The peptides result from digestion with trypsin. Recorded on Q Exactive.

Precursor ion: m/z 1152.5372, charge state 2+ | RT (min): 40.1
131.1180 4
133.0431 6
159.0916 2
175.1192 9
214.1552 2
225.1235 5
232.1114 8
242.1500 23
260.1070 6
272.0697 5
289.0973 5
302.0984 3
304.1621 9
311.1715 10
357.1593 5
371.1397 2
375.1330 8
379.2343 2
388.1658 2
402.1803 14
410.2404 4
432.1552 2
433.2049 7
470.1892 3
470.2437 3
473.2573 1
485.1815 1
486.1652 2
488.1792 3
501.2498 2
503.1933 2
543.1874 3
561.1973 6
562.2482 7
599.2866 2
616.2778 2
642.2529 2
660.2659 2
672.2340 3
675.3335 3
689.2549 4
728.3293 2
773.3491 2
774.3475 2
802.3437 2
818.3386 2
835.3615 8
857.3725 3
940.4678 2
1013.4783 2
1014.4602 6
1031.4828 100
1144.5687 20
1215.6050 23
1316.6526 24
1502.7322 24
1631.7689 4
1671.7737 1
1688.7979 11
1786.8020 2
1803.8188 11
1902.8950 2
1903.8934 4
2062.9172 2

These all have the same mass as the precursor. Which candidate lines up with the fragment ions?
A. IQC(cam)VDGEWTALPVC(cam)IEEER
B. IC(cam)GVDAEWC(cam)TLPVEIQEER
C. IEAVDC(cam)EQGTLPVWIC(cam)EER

(A)

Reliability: 99%
Peak annotations:
C(cam) immonium	133.0431
W immonium	159.0916
y1	175.1192
a2	214.1552
b2-NH3	225.1235
internal C(cam)V-CO	232.1114
b2	242.1500
internal C(cam)V	260.1070
internal QC(cam)	289.0973
internal DGE	302.0984
y2	304.1621
internal PVC(cam)	357.1593
internal C(cam)VD	375.1330
internal QC(cam)V	388.1658
b3	402.1803
internal C(cam)VDG	432.1552
y3	433.2049
internal LPVC(cam)	470.2437
a4	473.2573
internal DGEW	488.1792
b4	501.2498
internal QC(cam)VD	503.1933
y4	562.2482
internal PVC(cam)IE	599.2866
b5	616.2778
y5	675.3335
internal PVC(cam)IEE	728.3293
a7	774.3475
b7	802.3437
y6-NH3	818.3386
y6	835.3615
y8-H2O	1013.4783
y8-NH3	1014.4602
y8	1031.4828
y9	1144.5687
y10	1215.6050
y11	1316.6526
y12	1502.7322
y13	1631.7689
y14-NH3	1671.7737
y14	1688.7979
y15-NH3	1786.8020
y15	1803.8188
y16	1902.8950
y17	2062.9172